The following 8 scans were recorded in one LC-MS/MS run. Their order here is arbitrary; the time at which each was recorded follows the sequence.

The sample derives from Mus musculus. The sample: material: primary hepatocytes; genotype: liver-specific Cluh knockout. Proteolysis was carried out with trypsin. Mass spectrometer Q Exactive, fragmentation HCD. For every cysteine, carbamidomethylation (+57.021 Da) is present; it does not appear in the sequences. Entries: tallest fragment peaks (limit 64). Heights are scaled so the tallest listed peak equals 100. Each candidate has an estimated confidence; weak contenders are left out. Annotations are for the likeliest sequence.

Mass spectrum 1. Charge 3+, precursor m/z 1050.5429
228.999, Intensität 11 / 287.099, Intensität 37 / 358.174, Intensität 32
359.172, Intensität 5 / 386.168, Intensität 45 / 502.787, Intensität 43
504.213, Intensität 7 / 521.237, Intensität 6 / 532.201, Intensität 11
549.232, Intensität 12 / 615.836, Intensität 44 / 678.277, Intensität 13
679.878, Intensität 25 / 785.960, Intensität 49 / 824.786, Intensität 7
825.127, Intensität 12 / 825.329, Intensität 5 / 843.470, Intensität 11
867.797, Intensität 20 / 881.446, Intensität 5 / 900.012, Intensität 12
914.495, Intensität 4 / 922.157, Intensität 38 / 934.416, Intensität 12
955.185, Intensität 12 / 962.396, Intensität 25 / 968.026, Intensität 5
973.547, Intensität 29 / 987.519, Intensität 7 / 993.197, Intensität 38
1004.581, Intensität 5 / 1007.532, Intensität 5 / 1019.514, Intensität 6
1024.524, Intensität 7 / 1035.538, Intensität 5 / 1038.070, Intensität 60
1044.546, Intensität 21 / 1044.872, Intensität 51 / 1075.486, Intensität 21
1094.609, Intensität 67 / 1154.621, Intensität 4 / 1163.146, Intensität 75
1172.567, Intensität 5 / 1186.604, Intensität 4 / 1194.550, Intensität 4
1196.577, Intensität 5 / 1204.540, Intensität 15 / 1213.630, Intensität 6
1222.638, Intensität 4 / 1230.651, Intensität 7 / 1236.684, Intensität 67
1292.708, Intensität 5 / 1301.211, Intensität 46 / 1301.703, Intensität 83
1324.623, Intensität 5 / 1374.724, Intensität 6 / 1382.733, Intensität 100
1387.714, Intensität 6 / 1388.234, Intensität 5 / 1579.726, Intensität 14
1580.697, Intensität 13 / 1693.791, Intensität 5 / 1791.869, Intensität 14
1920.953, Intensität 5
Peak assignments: 1004.581 = y8; 502.787 = y8(2+); 1230.651 = y10 +PE; 615.836 = y10(2+); 679.878 = y11(2+) +K; 785.960 = y13(2+) +LV; 843.470 = y14(2+) +D; 900.012 = y15(2+) +L; 973.547 = y16(2+) +F; 1038.070 = y17(2+) +E; 1094.609 = y18(2+) +L; 1163.146 = y19(2+) +H; 1236.684 = y20(2+) +F; 1301.211 = y21(2+) +E; 1382.733 = y22(2+) +Y; 955.185 = y23(3+) +V; 993.197 = y24(3+) +N; 287.099 = b3 +GDN; 386.168 = b4 +V; 549.232 = b5 +Y; 678.277 = b6 +E; 825.329 = b7 +F; 962.396 = b8 +H; 1075.486 = b9 +L; 1204.540 = b10 +E; 1579.726 = b13 +FLD; 1791.869 = b15 +LV; 1213.630 = y10-NH3; 1154.621 = y19-NH3(2+); 532.201 = b5-NH3; 358.174 = a4; 521.237 = a5; 1044.546 = prec-H2O(3+); 1044.872 = prec-NH3(3+); 1301.703 = y21(2+)+i
Sequence: GDNVYEFHLEFLDLVKPEPAYRLTQR
How sure: 0.99
Elution time: 193.6 minutes

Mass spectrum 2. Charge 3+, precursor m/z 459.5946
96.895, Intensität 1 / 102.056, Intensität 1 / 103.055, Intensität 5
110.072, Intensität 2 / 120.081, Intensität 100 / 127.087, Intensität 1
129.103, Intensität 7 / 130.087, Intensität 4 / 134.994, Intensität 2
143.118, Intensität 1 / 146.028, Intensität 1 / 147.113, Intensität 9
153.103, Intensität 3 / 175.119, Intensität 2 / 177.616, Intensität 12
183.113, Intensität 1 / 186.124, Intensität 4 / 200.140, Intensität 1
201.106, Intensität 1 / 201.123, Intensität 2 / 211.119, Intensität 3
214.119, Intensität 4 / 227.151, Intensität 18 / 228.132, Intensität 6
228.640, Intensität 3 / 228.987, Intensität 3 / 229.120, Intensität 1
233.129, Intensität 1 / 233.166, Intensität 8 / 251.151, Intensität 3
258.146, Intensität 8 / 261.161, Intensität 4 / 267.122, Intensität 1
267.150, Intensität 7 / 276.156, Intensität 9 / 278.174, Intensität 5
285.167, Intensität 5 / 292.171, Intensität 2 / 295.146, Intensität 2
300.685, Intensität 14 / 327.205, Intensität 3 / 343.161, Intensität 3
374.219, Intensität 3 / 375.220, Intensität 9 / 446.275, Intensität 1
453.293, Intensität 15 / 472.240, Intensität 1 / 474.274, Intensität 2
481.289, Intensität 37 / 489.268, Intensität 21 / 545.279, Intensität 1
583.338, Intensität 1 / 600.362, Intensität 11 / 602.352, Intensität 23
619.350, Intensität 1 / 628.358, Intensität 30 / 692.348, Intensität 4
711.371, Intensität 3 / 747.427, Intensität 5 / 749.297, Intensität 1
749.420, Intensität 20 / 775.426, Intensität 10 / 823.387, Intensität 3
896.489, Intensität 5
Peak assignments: 147.113 = y1 +K; 276.156 = y2 +E; 489.268 = y4 +NV; 602.352 = y5 +I; 749.420 = y6 +F; 896.489 = y7 +F; 285.167 = b3 +ARG; 481.289 = b5 +PV; 628.358 = b6 +F; 775.426 = b7 +F; 129.103 = y1-H2O; 130.087 = y1-NH3; 258.146 = y2-H2O; 472.240 = y4-NH3; 211.119 = b2-NH3; 453.293 = a5; 600.362 = a6; 747.427 = a7; 186.124 = int(NV-CO); 201.123 = int(VE-CO); 214.119 = int(NV); 229.120 = int(VE); 233.166 = int(FI-CO); 261.161 = int(FI); 267.150 = int(FF-CO); 295.146 = int(FF); 327.205 = int(INV); 343.161 = int(NVE); 474.274 = int(FINV); 102.056 = imm. E; 120.081 = imm. F
Sequence: ARGPVFFINVEK
How sure: 0.99
Elution time: 123.4 minutes

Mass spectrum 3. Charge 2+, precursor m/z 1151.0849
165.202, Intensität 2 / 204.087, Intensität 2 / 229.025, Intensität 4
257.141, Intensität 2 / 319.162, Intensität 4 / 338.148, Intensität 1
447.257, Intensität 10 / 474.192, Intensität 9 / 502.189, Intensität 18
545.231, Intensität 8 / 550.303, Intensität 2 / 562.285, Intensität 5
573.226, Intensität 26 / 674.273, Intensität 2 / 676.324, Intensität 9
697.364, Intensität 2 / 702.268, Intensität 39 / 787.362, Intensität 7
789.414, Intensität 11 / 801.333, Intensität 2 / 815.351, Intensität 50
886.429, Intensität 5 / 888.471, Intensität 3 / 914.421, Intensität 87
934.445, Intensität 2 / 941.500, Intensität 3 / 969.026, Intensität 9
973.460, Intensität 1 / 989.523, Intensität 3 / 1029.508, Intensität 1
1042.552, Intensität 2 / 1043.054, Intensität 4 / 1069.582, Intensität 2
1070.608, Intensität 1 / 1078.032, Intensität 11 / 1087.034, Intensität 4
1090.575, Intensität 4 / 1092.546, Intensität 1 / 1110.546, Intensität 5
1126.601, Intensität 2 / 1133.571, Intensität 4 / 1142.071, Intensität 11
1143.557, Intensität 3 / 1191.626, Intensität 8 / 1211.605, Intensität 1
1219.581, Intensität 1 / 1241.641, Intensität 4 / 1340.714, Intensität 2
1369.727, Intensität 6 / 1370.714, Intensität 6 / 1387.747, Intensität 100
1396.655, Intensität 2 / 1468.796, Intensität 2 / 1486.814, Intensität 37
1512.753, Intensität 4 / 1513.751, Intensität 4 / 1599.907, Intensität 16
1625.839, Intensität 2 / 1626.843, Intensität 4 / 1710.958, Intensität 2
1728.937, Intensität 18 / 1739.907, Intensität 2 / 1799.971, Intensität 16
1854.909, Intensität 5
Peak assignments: 319.162 = y3 +GDK; 447.257 = y4 +K; 562.285 = y5 +D; 676.324 = y6 +N; 789.414 = y7 +L; 888.471 = y8 +V; 989.523 = y9 +T; 1090.575 = y10 +T; 1191.626 = y11 +T; 1387.747 = y13 +PV; 1486.814 = y14 +V; 1599.907 = y15 +I; 1728.937 = y16 +E; 1799.971 = y17 +A; 969.026 = y18(2+) +H; 1042.552 = y19(2+) +F; 502.189 = b4; 573.226 = b5 +A; 702.268 = b6 +E; 815.351 = b7 +I; 914.421 = b8 +V; 1110.546 = b10 +PV; 1211.605 = b11 +T; 1512.753 = b14 +TTV; 1625.839 = b15 +L; 1854.909 = b17 +ND; 1078.032 = b20(2+) +KGD; 1369.727 = y13-H2O; 1370.714 = y13-NH3; 1468.796 = y14-H2O; 1092.546 = b10-H2O; 474.192 = a4; 545.231 = a5; 674.273 = a6; 787.362 = a7; 886.429 = a8; 1142.071 = prec-H2O(2+); 338.148 = int(HAE); 1043.054 = y19(2+)+i; 1513.751 = b14+i
Sequence: GCFHAEIVPVTTTVLNDKGDK
How sure: 0.99
Elution time: 119.0 minutes

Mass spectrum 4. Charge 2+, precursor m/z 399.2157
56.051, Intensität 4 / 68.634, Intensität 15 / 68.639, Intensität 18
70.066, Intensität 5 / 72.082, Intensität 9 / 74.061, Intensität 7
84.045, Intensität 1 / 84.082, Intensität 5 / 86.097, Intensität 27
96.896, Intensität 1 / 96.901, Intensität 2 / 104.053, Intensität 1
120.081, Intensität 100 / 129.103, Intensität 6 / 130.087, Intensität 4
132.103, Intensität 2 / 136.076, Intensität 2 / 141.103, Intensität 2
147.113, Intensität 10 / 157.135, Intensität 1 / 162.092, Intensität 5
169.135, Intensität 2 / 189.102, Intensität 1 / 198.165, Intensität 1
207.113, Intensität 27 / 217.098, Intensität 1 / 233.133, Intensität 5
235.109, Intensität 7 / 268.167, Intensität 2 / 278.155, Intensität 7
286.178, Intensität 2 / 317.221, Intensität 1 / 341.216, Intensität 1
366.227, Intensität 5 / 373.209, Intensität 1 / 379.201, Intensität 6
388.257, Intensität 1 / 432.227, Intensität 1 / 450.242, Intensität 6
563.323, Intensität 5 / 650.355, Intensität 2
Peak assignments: 147.113 = y1 +K; 278.155 = y2 +M; 379.201 = y3 +T; 450.242 = y4 +A; 563.323 = y5 +L; 650.355 = y6 +S; 235.109 = b2 +FS; 129.103 = y1-H2O; 130.087 = y1-NH3; 432.227 = y4-H2O; 217.098 = b2-H2O; 207.113 = a2; 268.167 = int(LAT-H2O); 286.178 = int(LAT); 373.209 = int(SLAT); 74.061 = imm. T; 84.082 = imm. K-NH3; 86.097 = imm. L/I; 104.053 = imm. M; 120.081 = imm. F
Sequence: FSLATMK
How sure: 0.99
Elution time: 86.7 minutes

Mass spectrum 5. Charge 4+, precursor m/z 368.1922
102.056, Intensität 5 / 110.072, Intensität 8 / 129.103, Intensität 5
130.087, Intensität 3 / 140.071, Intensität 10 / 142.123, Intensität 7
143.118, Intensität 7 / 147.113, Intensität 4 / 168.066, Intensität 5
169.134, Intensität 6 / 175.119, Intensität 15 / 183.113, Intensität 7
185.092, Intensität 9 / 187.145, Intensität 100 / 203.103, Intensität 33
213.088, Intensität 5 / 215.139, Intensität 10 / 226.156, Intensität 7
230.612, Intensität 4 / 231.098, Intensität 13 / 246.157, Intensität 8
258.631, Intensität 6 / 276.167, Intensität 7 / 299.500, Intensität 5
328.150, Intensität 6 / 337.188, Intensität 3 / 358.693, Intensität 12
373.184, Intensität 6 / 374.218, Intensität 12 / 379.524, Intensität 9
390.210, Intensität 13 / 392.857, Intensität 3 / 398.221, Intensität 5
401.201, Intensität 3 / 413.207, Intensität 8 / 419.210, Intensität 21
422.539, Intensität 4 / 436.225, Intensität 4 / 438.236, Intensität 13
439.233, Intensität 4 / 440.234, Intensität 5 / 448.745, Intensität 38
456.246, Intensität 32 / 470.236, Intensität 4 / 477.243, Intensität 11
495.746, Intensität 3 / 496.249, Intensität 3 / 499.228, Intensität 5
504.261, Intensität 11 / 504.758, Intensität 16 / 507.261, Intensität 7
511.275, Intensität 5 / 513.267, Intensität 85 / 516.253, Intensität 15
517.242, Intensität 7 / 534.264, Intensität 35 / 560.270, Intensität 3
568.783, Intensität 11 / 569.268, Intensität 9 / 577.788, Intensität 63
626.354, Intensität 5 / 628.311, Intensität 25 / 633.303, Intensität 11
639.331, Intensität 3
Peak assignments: 175.119 = y1 +R; 246.157 = y2 +A; 374.218 = y3 +Q; 511.275 = y4 +H; 639.331 = y5 +Q; 398.221 = y6(2+) +R; 448.745 = y7(2+) +T; 299.500 = y7(3+); 513.267 = y8(2+) +E; 577.788 = y9(2+) +E; 628.311 = y10(2+) +T; 419.210 = y10(3+); 215.139 = b2 +TL; 440.234 = y7-NH3(2+); 504.261 = y8-H2O(2+); 504.758 = y8-NH3(2+); 568.783 = y9-H2O(2+); 187.145 = a2; 203.103 = int(TE-CO); 213.088 = int(TE-H2O); 231.098 = int(TE); 102.056 = imm. E; 110.072 = imm. H
Sequence: TLTEETRQHQAR
How sure: 0.99
Elution time: 14.4 minutes

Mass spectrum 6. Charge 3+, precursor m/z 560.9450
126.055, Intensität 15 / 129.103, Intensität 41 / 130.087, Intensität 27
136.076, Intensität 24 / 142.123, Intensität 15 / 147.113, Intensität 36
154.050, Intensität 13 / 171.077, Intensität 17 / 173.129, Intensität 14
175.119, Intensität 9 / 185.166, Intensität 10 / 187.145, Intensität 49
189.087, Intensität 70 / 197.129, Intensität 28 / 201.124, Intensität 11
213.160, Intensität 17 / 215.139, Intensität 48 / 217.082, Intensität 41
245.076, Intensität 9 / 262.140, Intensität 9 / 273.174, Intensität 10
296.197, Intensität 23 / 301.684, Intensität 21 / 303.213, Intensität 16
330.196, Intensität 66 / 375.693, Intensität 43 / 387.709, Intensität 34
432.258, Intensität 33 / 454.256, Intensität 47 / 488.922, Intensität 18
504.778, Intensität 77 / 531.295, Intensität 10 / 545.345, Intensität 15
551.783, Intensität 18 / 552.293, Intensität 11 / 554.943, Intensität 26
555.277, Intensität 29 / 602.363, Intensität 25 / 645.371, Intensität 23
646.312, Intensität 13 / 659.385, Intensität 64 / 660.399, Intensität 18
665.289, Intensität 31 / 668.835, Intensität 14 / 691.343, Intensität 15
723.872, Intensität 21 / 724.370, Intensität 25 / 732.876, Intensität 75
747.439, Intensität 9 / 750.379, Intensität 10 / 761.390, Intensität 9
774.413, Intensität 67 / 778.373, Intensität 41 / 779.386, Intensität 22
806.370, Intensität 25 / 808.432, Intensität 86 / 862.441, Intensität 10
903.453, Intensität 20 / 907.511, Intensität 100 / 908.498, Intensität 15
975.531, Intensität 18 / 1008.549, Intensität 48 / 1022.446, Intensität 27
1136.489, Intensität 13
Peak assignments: 147.113 = y1 +K; 303.213 = y2 +R; 432.258 = y3 +E; 545.345 = y4 +L; 273.174 = y4(2+); 602.363 = y5 +G; 301.684 = y5(2+); 659.385 = y6 +G; 330.196 = y6(2+); 774.413 = y7 +D; 387.709 = y7(2+); 903.453 = y8 +E; 732.876 = y12(2+); 488.922 = y12(3+); 217.082 = b2 +SE; 665.289 = b5 +YRE; 778.373 = b6 +L; 1022.446 = b8 +ED; 1136.489 = b10 +GG; 129.103 = y1-H2O; 130.087 = y1-NH3; 723.872 = y12-H2O(2+); 724.370 = y12-NH3(2+); 189.087 = a2; 750.379 = a6; 554.943 = prec-H2O(3+); 245.076 = int(ED); 136.076 = imm. Y; 555.277 = prec-H2O(3+)+i
Sequence: SEYRELEDGGLERK
How sure: 0.99
Elution time: 52.8 minutes

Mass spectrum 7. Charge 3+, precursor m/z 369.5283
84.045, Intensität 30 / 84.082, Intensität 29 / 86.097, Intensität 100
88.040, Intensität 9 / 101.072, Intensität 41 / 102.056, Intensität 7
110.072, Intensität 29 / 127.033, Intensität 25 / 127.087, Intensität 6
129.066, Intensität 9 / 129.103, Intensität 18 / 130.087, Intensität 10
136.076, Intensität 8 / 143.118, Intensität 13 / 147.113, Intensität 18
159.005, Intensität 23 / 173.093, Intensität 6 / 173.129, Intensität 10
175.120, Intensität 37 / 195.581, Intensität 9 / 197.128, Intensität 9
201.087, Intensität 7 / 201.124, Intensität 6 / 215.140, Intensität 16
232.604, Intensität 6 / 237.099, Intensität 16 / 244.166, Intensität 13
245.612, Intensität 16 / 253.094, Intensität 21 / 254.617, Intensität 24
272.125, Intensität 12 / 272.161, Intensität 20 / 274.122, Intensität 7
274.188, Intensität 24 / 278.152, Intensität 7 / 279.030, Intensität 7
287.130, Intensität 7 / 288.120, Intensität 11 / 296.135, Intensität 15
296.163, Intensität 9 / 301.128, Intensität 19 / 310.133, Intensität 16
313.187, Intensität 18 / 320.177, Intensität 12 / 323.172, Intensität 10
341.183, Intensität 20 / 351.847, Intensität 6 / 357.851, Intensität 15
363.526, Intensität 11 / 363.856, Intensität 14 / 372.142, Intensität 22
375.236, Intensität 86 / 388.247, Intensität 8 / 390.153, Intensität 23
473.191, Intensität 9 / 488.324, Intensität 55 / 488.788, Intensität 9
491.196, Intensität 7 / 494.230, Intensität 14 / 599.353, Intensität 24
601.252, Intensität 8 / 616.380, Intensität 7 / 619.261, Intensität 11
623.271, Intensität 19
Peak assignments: 175.120 = y1 +R; 274.188 = y2 +V; 375.236 = y3 +T; 488.324 = y4 +L; 616.380 = y5 +Q; 253.094 = b2 +DH; 390.153 = b3 +H; 195.581 = b3(2+); 619.261 = b5 +TQ; 310.133 = b5(2+); 599.353 = y5-NH3; 372.142 = b3-H2O; 473.191 = b4-H2O; 237.099 = b4-H2O(2+); 601.252 = b5-H2O; 301.128 = b5-H2O(2+); 88.040 = a1; 363.526 = prec-H2O(3+); 363.856 = prec-NH3(3+); 173.129 = int(TV-CO); 197.128 = int(LT-H2O); 201.124 = int(TV); 215.140 = int(LT); 84.045 = imm. Q-NH3; 86.097 = imm. L/I; 101.072 = imm. Q; 110.072 = imm. H
Sequence: DHHTQLTVR
How sure: 0.99
Elution time: 20.8 minutes

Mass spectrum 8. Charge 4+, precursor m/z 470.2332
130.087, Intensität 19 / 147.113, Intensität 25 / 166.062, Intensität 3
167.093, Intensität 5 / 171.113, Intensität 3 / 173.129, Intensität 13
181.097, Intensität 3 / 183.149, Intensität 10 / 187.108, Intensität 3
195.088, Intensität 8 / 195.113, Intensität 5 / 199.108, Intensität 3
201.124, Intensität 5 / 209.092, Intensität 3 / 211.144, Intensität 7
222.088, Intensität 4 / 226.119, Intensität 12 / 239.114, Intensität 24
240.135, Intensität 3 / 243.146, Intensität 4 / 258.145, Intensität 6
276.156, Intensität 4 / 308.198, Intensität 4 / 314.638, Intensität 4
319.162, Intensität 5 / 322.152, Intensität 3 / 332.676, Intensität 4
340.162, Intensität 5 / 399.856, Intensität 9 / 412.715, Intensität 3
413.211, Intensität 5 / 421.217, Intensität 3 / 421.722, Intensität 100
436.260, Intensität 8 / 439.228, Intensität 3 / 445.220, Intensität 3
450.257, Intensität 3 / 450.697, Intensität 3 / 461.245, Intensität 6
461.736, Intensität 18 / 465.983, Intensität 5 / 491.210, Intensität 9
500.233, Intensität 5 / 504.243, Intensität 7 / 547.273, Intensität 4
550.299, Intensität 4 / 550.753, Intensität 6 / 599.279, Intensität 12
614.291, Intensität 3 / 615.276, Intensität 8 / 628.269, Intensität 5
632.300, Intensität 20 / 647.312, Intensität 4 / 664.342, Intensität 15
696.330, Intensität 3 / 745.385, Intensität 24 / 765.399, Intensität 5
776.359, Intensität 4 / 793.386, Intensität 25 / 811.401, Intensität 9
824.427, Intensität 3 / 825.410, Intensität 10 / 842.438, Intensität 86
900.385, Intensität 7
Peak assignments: 147.113 = y1 +K; 319.162 = y3 +GD; 491.210 = y5 +GD; 628.269 = y6 +H; 314.638 = y6(2+); 900.385 = y9 +GSQ; 450.697 = y9(2+); 500.233 = y10(2+) +V; 550.753 = y11(2+) +T; 599.279 = y12(2+) +P; 399.856 = y12(3+); 547.273 = y16(3+); 239.114 = b2 +TH; 340.162 = b3 +T; 439.228 = b4 +V; 130.087 = y1-NH3; 811.401 = y16-H2O(2+); 322.152 = b3-H2O; 421.217 = b4-H2O; 664.342 = b6-NH3; 332.676 = b6-NH3(2+); 240.135 = int(TVG-H2O); 258.145 = int(TVG)
Sequence: THTVNKPTVGSQHGDGDK
How sure: 0.99
Elution time: 14.3 minutes